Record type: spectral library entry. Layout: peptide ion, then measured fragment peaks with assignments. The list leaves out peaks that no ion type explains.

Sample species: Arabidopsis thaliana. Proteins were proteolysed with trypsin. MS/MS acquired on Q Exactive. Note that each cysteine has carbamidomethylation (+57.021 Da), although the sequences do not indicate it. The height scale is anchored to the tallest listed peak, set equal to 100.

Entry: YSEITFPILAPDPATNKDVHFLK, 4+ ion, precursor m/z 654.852
407.2620 6 [y_3]
494.5959 8 [y_13+++]
544.3289 5 [y_4]
551.3046 4 [y_9++]
576.2725 7 [b_5-H2O]
586.8278 2 [y_10++]
594.2835 5 [b_5]
626.3473 15 [y_11-H2O++]
635.3547 100 [y_11++]
643.3943 7 [y_5]
692.8679 10 [y_12++]
723.3356 18 [b_6-H2O]
732.3880 7 [y_13-H2O++]
741.3969 90 [y_13++]
758.4246 7 [y_6]
767.9042 4 [y_14-H2O++]
776.9181 42 [y_14++]
820.3942 7 [b_7-H2O]
833.4536 39 [y_15++]
838.4006 10 [b_7]
886.5150 5 [y_7]
889.9966 6 [y_16++]
933.4739 7 [b_8-H2O]
938.5211 10 [y_17++]
951.4843 9 [b_8]
1000.5641 7 [y_8]
1101.6067 15 [y_9]
1172.6489 8 [y_10]
1269.6973 41 [y_11]
1384.7194 9 [y_12]
1481.7839 22 [y_13]
How sure: secure